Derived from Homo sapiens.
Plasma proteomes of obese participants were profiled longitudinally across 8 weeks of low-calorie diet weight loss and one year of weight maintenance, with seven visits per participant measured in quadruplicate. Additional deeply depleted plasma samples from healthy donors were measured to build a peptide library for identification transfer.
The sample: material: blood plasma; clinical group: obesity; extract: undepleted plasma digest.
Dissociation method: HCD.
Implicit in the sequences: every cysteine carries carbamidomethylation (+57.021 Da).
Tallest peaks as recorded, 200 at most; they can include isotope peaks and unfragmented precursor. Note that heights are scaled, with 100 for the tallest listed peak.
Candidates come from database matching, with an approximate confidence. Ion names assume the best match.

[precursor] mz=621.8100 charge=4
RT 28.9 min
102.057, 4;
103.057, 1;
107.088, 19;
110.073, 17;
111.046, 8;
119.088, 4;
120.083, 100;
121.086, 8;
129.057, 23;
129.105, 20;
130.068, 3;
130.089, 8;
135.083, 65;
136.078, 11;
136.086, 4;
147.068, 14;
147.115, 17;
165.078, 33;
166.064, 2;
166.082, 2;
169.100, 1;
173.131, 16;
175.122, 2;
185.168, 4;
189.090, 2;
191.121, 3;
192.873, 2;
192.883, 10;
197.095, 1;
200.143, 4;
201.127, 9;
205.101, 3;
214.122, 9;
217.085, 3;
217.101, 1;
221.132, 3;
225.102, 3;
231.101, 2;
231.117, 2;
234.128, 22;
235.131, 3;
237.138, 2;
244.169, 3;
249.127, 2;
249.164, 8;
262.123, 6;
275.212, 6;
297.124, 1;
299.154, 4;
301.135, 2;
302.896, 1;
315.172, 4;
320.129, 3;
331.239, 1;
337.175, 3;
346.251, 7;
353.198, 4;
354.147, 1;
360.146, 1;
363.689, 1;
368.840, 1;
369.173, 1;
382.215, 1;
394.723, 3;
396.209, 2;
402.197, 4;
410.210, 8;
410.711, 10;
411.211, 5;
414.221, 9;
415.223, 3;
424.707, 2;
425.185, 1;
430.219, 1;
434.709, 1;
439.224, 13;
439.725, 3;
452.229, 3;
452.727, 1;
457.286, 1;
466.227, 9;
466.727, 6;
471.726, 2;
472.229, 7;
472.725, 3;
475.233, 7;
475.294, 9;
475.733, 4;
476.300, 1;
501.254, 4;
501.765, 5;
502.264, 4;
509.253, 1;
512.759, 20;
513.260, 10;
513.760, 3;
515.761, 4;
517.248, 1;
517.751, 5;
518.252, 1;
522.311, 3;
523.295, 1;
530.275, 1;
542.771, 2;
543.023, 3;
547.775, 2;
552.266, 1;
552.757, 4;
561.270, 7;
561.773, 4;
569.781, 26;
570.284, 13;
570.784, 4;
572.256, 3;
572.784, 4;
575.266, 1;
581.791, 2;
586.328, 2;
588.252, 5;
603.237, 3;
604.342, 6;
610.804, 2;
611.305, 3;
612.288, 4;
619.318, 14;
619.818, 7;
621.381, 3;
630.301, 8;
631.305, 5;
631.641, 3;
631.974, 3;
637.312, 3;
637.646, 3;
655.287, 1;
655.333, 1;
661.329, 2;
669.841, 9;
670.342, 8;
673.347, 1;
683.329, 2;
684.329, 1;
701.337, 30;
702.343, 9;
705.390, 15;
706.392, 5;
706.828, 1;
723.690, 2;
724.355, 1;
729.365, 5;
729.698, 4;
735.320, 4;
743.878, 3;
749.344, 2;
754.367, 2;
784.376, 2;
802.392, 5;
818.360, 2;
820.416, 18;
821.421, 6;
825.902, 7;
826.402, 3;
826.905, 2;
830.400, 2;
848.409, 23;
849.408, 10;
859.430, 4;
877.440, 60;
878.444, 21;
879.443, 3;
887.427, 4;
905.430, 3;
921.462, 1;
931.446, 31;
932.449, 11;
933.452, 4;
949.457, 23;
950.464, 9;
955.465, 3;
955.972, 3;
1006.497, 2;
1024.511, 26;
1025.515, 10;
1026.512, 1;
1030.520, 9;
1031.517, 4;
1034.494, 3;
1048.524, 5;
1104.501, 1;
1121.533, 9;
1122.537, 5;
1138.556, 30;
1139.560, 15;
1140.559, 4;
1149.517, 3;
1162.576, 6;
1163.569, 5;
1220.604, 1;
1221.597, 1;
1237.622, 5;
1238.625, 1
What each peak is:
| m/z | ion |
|---|---|
| 147.115 | y1 +K |
| 275.212 | y2 +K |
| 346.251 | y3 +A |
| 475.294 | y4 +E |
| 604.342 | y5 +E |
| 705.390 | y6 +T |
| 353.198 | y6 2+ |
| 820.416 | y7 +D |
| 410.711 | y7 2+ |
| 877.440 | y8 +G |
| 439.224 | y8 2+ |
| 1024.511 | y9 +F |
| 512.759 | y9 2+ |
| 1138.556 | y10 +N |
| 569.781 | y10 2+ |
| 1237.622 | y11 +V |
| 619.318 | y11 2+ |
| 669.841 | y12 2+ +T |
| 955.465 | y17 2+ |
| 637.312 | y17 3+ |
| 729.365 | y19 3+ +LY |
| 129.105 | y1-H2O |
| 130.089 | y1-NH3 |
| 457.286 | y4-H2O |
| 586.328 | y5-H2O |
| 402.197 | y7-NH3 2+ |
| 859.430 | y8-H2O |
| 430.219 | y8-H2O 2+ |
| 1006.497 | y9-H2O |
| 1121.533 | y10-NH3 |
| 561.270 | y10-NH3 2+ |
| 1220.604 | y11-NH3 |
| 610.804 | y11-NH3 2+ |
| 661.329 | y12-NH3 2+ |
| 173.131 | internal-TV-CO |
| 189.090 | internal-SE-CO |
| 200.143 | internal-AK |
| 201.127 | internal-TV |
| 205.101 | internal-FG |
| 214.122 | internal-VN |
| 217.085 | internal-SE |
| 221.132 | internal-FT-CO |
| 225.102 | internal-HS |
| 231.101 | internal-TE |
| 231.117 | internal-FT-H2O |
| 234.128 | internal-NF-CO |
| 249.127 | internal-FT |
| 262.123 | internal-NF |
| 301.135 | internal-YH |
| 315.172 | internal-TVN |
| 320.129 | internal-FGD |
| 354.147 | internal-HSE |
| 360.146 | internal-TEE |
| 414.221 | internal-LYH |
| 425.185 | internal-HSEA |
| 501.254 | internal-LYHS |
| 102.057 | E immonium |
| 110.073 | H immonium |
| 120.083 | F immonium |
| 136.078 | Y immonium |
| 121.086 | F immonium isotope |
| 235.131 | internal-NF-CO isotope |
| 411.211 | y7 2+ isotope |
| 415.223 | internal-LYH isotope |
| 439.725 | y8 2+ isotope |
| 476.300 | y4 isotope |
| 513.260 | y9 2+ isotope |
| 513.760 | y9 2+ 2nd isotope |
| 561.773 | y10-NH3 2+ isotope |
| 570.284 | y10 2+ isotope |
| 570.784 | y10 2+ 2nd isotope |
| 619.818 | y11 2+ isotope |
| 637.646 | y17 3+ isotope |
| 670.342 | y12 2+ isotope |
| 706.392 | y6 isotope |
| 729.698 | y19 3+ isotope |
| 821.421 | y7 isotope |
| 878.444 | y8 isotope |
| 879.443 | y8 2nd isotope |
| 955.972 | y17 2+ isotope |
| 1025.515 | y9 isotope |
| 1026.512 | y9 2nd isotope |
| 1122.537 | y10-NH3 isotope |
| 1139.560 | y10 isotope |
| 1140.559 | y10 2nd isotope |
| 1221.597 | y11-NH3 isotope |
| 1238.625 | y11 isotope |
Best match: [Acetyl]-KKLYHSEAFTVNFGDTEEAKK, 0.99
Chemical formula: C112H170N28O36
Calculated monoisotopic mass: 2483.2333 Da
Error: -9.0 ppm
Intensity explained: 55%
Bonds covered: 14 of 20
Neutral mass: 2483.211 Da